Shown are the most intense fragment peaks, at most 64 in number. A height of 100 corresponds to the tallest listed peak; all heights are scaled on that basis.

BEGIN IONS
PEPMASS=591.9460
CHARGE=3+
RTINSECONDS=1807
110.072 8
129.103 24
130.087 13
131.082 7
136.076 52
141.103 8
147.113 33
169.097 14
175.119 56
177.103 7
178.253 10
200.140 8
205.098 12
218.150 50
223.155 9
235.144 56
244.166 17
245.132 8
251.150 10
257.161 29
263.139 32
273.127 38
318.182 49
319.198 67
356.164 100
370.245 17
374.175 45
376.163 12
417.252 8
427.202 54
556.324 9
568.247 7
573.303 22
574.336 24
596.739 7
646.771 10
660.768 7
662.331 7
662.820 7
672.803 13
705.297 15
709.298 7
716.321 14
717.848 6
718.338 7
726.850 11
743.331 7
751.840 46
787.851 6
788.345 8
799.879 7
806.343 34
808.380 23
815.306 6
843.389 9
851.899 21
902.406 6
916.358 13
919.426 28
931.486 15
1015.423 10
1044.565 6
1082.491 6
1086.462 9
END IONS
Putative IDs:
  ASYEINHAGPNQPIPK with a calcium ion in place of two protons (+37.947 Da); the site is not settled	probable, 90%
Labelled peaks: imm H 110.072 | y(1)-H2O 129.103 | y(1)-NH3 130.087 | a(2) 131.082 | imm Y 136.076 | y(1) 147.113 | y(2) 244.166 | b(11)^2 596.739 | b(12)^2 660.768 | b(13)^2 709.298 | y(13)-H2O^2 717.848 | y(13)-NH3^2 718.338 | y(13)^2 726.850 | y(14)^2 808.380 | y(15)-NH3^2 843.389 | y(15)^2 851.899

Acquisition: Species sampled: Moorella thermoacetica ATCC 39073. The sample was digested using trypsin. Instrument: Orbitrap Fusion Lumos; fragmentation: HCD.